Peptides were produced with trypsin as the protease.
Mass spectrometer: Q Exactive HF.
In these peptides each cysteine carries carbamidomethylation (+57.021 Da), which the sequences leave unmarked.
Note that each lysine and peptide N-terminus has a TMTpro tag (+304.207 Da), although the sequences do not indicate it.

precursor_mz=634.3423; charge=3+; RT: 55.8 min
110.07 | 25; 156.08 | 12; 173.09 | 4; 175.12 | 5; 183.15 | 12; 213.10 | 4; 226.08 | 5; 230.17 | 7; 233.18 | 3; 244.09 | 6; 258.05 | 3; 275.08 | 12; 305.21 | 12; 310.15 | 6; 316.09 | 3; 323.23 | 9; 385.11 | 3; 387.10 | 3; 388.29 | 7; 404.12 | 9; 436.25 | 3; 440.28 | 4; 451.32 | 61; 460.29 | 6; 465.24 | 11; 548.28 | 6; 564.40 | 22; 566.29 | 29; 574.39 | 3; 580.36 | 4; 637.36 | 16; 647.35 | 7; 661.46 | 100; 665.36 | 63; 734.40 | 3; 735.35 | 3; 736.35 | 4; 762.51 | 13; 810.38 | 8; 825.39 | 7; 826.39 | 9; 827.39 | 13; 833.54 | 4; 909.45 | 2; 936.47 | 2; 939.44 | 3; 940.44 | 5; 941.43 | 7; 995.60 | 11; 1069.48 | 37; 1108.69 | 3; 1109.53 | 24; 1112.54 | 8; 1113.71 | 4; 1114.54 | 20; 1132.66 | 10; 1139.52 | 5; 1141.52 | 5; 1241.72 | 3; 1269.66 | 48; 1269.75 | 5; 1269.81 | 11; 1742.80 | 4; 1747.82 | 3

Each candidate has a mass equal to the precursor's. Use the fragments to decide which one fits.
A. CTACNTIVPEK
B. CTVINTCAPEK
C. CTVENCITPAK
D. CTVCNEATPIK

Option: D; peptide: CTVCNEATPIK. For the b and y ions, the match counts are 4 for A, 5 for B, 5 for C and 11 for D.

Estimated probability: 99%
Fragment matches: 451.32: y1+ | 564.40: y2+ | 661.46: y3+ | 762.51: y4+ | 833.54: y5+ | 465.24: b1+ | 566.29: b2+ | 665.36: b3+ | 825.39: b4+ | 939.44: b5+ | 1139.52: b7+ | 548.28: b2-H2O+ | 647.35: b3-H2O+ | 637.36: a3+ | 173.09: AT internal | 226.08: NE-H2O internal | 244.09: NE internal | 275.08: CN internal | 404.12: CNE internal | 305.21: intact tag